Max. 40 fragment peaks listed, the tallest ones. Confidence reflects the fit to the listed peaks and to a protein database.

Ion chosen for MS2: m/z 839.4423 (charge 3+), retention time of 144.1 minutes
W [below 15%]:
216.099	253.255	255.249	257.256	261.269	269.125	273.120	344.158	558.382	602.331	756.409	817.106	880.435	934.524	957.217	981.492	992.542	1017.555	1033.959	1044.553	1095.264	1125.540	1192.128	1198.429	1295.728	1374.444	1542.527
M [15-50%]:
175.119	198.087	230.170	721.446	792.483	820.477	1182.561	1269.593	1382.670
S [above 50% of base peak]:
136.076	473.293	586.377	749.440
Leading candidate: K(tmt)DLYANTVLSGGSTMFAGIADR [0.80]; or (tmt)-KDLYANTVLSGGSTMFAGIADR [0.15]
Same sequence; the site is what is uncertain.
Interpreted peaks, taking the likeliest candidate: 586.38 (b3) | 136.08 (imm(Y)) | 473.29 (b2) | 749.44 (b4) | 1269.59 (y13) | 820.48 (b5) | 1382.67 (y14) | 721.45 (a4) | 175.12 (y1) | 792.48 (a5) | 1182.56 (y12) | 198.09 (internal-NT-H2O) | 230.17 (tag ion) | 1017.56 (b7-H2O) | 934.52 (b6) | 981.49 (y9) | 602.33 (y6) | 558.38 (a3) | 1125.54 (y11) | 880.44 (y8) | 344.16 (y3-NH3) | 273.12 (y2-NH3) | 216.10 (internal-NT)

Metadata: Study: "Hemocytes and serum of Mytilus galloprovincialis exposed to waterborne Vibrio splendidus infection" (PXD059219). The sample was prepared from Mytilus galloprovincialis. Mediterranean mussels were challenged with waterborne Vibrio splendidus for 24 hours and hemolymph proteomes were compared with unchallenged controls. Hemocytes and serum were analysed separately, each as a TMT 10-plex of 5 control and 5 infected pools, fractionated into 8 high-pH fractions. Experimental condition: run type: fraction series; material: hemocytes; tmt mix: 5 control and 5 Vibrio splendidus infected pools; fraction: high pH fraction 6. The protease used was trypsin. Acquired on LTQ Orbitrap Elite.